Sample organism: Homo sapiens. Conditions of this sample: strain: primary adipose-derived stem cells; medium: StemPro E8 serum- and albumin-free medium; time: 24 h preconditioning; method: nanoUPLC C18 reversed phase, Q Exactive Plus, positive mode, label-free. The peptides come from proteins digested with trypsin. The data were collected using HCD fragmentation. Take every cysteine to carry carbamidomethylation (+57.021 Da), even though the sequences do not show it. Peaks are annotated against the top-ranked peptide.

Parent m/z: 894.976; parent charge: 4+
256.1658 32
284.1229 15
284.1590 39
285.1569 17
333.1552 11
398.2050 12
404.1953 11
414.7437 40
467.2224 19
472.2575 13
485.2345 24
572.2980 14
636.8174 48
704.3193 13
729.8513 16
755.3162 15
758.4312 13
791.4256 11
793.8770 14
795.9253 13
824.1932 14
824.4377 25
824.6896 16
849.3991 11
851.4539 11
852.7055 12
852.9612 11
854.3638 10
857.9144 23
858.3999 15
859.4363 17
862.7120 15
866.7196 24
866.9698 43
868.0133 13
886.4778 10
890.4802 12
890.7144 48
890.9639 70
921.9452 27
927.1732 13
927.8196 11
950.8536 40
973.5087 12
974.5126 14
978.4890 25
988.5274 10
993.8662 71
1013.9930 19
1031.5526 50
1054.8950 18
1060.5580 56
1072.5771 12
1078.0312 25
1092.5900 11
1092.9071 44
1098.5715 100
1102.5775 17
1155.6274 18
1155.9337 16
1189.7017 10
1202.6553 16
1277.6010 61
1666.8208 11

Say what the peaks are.
256.1658: a3
284.1590: b3
285.1569: int(GLN)
398.2050: b4
414.7437: y7(2+)
467.2224: b5-H2O
472.2575: y8(2+)
485.2345: b5
572.2980: y10(2+)
636.8174: y11(2+)
729.8513: y13(2+)
793.8770: y14(2+)
824.1932: y29(4+)
824.4377: y29(4+) M+1
824.6896: y29(4+) M+2
849.3991: y15-NH3(2+)
851.4539: y22(3+)
857.9144: y15(2+)
866.7196: y31(4+)
866.9698: y31(4+) M+1
868.0133: b16(2+)
890.4802: prec-H2O(4+)
890.7144: prec-NH3(4+)
890.9639: prec-NH3(4+) M+1
921.9452: y16(2+)
927.1732: y24(3+)
950.8536: y25(3+)
978.4890: y17(2+)
993.8662: y26(3+)
1013.9930: y18(2+)
1031.5526: y27(3+)
1060.5580: y28(3+)
1078.0312: y19(2+)
1098.5715: y29(3+)

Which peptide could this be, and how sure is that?
(ac)-AGLNSLEAVKRKIQALQQQADEAEDRAQGLQR, probability 99%